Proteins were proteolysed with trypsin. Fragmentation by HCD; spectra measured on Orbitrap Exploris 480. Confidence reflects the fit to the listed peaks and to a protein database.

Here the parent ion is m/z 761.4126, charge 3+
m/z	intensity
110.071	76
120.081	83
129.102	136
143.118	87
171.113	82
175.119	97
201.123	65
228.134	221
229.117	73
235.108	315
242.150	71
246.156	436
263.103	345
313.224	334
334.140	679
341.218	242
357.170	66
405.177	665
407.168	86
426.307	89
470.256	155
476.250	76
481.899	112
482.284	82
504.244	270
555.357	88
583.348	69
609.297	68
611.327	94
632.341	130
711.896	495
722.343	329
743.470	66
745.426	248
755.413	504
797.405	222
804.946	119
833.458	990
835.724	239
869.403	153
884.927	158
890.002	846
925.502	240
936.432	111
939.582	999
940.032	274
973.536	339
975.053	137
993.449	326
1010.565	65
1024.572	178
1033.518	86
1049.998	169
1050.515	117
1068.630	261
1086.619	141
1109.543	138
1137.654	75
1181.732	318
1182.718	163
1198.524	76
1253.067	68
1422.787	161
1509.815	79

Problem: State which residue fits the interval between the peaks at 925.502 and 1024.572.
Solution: gap=99.070; residue=valine (V); residue mass=99.068

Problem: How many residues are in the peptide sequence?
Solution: Peptide length = 21 residues.

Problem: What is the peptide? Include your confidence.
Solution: DFAAVLGVSPSTLVKWEHGLR
Assignment confidence: good, 85%
Not ruled out: DFAAVLGVSPSTLVKWEHGIR - speculative, 15%
These differ only by I and L, which have the same mass.

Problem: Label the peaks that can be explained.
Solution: 110.071 [immonium H]; 120.081 [immonium F]; 175.119 [y1]; 235.108 [a2]; 242.150 [internal AAV]; 263.103 [b2]; 334.140 [b3]; 405.177 [b4]; 476.250 [a5]; 482.284 [y4]; 504.244 [b5]; 611.327 [y5]; 711.896 [y12(2+)]; 755.413 [y13(2+)]; 797.405 [y6]; 804.946 [y14(2+)]; 833.458 [y15(2+)]; 890.002 [y16(2+)]; 925.502 [y7]; 975.053 [y18(2+)]; 1010.565 [y19(2+)]; 1024.572 [y8]; 1137.654 [y9]; 1422.787 [y12]; 1509.815 [y13]
Probable co-eluting peptide: LGGILEPVLEIQLK, 2+, precursor 761.47. Ions: 171.113 [b2]; 228.134 [b3]; 341.218 [b4]; 583.348 [b6]; 743.470 [y6]; 939.582 [y8]; 1068.630 [y9]